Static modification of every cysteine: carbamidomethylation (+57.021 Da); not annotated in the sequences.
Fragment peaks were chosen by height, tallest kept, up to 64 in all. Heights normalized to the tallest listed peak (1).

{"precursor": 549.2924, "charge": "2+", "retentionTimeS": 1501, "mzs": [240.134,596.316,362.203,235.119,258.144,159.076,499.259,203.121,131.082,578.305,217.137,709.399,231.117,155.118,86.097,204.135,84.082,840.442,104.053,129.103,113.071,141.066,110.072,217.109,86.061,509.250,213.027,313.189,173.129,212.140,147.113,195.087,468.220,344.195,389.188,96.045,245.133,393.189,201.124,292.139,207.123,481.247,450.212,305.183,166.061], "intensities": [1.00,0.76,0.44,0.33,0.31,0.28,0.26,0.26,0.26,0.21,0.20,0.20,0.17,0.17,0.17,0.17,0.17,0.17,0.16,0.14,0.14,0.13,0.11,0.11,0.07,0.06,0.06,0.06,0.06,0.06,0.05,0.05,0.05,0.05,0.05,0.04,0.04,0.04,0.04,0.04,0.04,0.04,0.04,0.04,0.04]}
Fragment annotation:
147.11 y1
204.14 y2
305.18 y3
362.20 y4
499.26 y5
596.32 y6
709.40 y7
840.44 y8
159.08 b2
258.14 b3
389.19 b4
129.10 y1-H2O
344.20 y4-H2O
481.25 y5-H2O
578.31 y6-H2O
141.07 b2-H2O
240.13 b3-H2O
131.08 a2
173.13 int(TV-CO)
195.09 int(HG)
201.12 int(TV)
203.12 int(VM-CO)
207.12 int(PH-CO)
217.14 int(ML-CO)
231.12 int(VM)
235.12 int(PH)
245.13 int(ML)
292.14 int(PHG)
393.19 int(PHGT)
450.21 int(PHGTG)
84.08 immonium K-NH3
86.10 immonium L/I
104.05 immonium M
110.07 immonium H
Proposed peptides:
#1 GTVMLPHGTGK [99%]
Formula: C47H80N14O14S | Monoisotopic mass: 1096.5699 Da | Precursor mass error: +0.3 ppm | Intensity explained: 88% | Precursor neutral mass: 1096.570 Da | Order not fixed by the main ion series: G1-T2

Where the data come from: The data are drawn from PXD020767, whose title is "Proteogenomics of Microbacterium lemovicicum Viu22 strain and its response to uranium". The sample originates from Microbacterium sp. LEw-1055. Recorded for this sample: strain: Viu22. Digestion protease: trypsin. MS used: Q Exactive HF.